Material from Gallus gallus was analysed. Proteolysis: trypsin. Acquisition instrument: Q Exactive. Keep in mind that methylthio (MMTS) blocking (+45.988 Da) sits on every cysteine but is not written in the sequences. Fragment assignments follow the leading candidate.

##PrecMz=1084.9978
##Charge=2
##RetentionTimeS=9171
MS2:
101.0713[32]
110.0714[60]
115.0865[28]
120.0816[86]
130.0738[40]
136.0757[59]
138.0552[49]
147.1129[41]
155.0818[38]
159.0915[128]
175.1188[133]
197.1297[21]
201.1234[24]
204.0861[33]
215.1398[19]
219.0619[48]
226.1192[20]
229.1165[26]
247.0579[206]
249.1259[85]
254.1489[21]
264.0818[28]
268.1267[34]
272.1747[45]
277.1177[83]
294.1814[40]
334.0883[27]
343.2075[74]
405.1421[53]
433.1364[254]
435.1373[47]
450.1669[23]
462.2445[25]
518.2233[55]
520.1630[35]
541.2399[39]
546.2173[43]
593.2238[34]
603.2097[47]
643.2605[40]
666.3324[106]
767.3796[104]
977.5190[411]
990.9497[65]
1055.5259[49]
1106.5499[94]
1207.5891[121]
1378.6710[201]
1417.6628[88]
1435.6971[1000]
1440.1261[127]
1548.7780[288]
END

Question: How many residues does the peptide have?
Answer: The peptide is 19 residues long.

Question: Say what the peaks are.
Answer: F immonium = 120.08; W immonium = 159.09; y1 = 175.12; internal LT-H2O = 197.13; internal LT = 215.14; internal PC-CO = 219.06; internal PC = 247.06; b3-H2O = 268.13; internal SPC = 334.09; internal PCW = 433.14; b4 = 435.14; y3 = 462.24; internal SPCW = 520.16; internal PCWI = 546.22; b5-H2O = 603.21; y5 = 666.33; y6 = 767.38; y8 = 977.52; y17 2+ = 990.95; y9 = 1106.55; y12 = 1378.67; y13-H2O = 1417.66; y13 = 1435.70; y14 = 1548.78

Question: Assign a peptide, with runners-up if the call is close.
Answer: TSPCWIGGNTEPLTGFTWR
Match confidence: 0.99
Lower-ranked matches: none in contention

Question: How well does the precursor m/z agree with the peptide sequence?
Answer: We calculate m/z 1084.9982, so the error is -0.4 ppm.